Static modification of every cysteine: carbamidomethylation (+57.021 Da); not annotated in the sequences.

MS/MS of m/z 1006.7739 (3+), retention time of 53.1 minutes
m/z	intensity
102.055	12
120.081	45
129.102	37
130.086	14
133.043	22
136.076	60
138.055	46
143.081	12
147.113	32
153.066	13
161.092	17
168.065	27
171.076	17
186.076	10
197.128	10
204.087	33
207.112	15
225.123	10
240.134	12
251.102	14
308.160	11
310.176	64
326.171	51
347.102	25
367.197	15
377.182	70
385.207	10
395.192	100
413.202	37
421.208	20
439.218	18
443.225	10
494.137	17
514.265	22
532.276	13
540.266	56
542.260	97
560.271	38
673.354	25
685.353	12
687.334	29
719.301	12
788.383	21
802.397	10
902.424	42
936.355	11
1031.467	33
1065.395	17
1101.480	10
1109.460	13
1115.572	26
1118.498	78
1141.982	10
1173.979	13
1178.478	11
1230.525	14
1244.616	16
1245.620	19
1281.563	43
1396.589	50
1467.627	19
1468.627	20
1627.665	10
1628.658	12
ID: (-17.03)-QLTSFIEKGQEM(+15.99)CADYSENTFTEYK - 99%
Modifications: cyclisation to pyroglutamate on the N-terminus and oxidation on M12; Precursor error: +1.7 ppm; Cleavages seen: 21 of 24; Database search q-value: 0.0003; From protein: Vitamin D-binding protein (Gc, P21614); Organism: Mus musculus; Residues whose order the peaks leave open: Q1-L2, K8-Q10
Fragment ions:
102.055	12	immonium E
120.081	45	immonium F
129.102	37	y1-H2O
130.086	14	y1-NH3
133.043	22	immonium C(cam)
136.076	60	immonium Y
138.055	46	unknown
143.081	12	unknown
147.113	32	y1
153.066	13	unknown
161.092	17	unknown
168.065	27	unknown
171.076	17	unknown
186.076	10	unknown
197.128	10	a2
204.087	33	unknown
207.112	15	b2-H2O
225.123	10	b2
240.134	12	unknown
251.102	14	YS internal
308.160	11	b3-H2O
310.176	64	y2
326.171	51	b3
347.102	25	CAD internal
367.197	15	unknown
377.182	70	unknown
385.207	10	a4
395.192	100	b4-H2O
413.202	37	b4
421.208	20	y3-H2O
439.218	18	y3
443.225	10	EKGQ internal
494.137	17	M(+15.99)CAD internal
514.265	22	unknown
532.276	13	a5
540.266	56	y4
542.260	97	b5-H2O
560.271	38	b5
673.354	25	b6
685.353	12	unknown
687.334	29	y5
719.301	12	unknown
788.383	21	y6
802.397	10	b7
902.424	42	y7
936.355	11	unknown
1031.467	33	y8
1065.395	17	unknown
1101.480	10	y9-NH3
1109.460	13	unknown
1115.572	26	b10
1118.498	78	y9
1141.982	10	unknown
1173.979	13	unknown
1178.478	11	unknown
1230.525	14	unknown
1244.616	16	b11
1245.620	19	b11 M+1
1281.563	43	y10
1396.589	50	y11
1467.627	19	y12
1468.627	20	y12 M+1
1627.665	10	y13
1628.658	12	y13 M+1

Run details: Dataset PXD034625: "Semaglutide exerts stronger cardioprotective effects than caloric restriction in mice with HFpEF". Species of origin: Mus musculus. Proteins from plasma digested with trypsin, peptides fractionated offline (Dionex Ultimate 3000), separated by Easy-nLC 1200 and measured on Orbitrap Exploris 480 or Q Exactive HF; DDA library runs, DIA for samples. Recorded for this sample: material: blood plasma. Enzymatic digestion was performed using trypsin. Peptides were fragmented with HCD.